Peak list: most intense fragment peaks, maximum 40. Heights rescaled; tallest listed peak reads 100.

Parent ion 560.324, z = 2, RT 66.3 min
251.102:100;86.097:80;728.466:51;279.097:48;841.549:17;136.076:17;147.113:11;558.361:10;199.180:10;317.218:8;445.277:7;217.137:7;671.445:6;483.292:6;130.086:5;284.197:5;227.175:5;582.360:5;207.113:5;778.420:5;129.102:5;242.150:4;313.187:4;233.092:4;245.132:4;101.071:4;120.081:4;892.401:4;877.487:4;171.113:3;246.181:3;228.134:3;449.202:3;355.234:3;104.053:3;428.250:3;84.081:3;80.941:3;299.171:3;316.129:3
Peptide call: DYIGLIQAVK
Certainty: 99%
PTMs: none; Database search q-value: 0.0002; Protein: PX domain-containing protein (PLOB_00030822, A0ABN8MX03); Location: 370-379; Protein's organism: Porites lobata; Measured neutral mass: 1118.633 Da; Residues the ladder does not order: D1-Y2
Fragment matches:
- 147.113: y1
- 246.181: y2
- 317.218: y3
- 445.277: y4
- 558.361: y5
- 671.445: y6
- 728.466: y7
- 841.549: y8
- 279.097: b2
- 449.202: b4
- 129.102: y1-H2O
- 130.086: y1-NH3
- 428.250: y4-NH3
- 251.102: a2
- 171.113: internal IG
- 199.180: internal LI-CO
- 227.175: internal LI
- 242.150: internal IQ
- 284.197: internal IGL
- 299.171: internal QAV
- 313.187: internal IQA
- 355.234: internal LIQ
- 84.081: K-NH3 immonium
- 86.097: L/I immonium
- 101.071: Q immonium
- 136.076: Y immonium

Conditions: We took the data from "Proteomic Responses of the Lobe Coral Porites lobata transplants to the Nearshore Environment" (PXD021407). Sampled organism(s): Porites lobata. Enzymatic digestion was performed using trypsin. Recorded with HCD fragmentation (instrument: Q Exactive).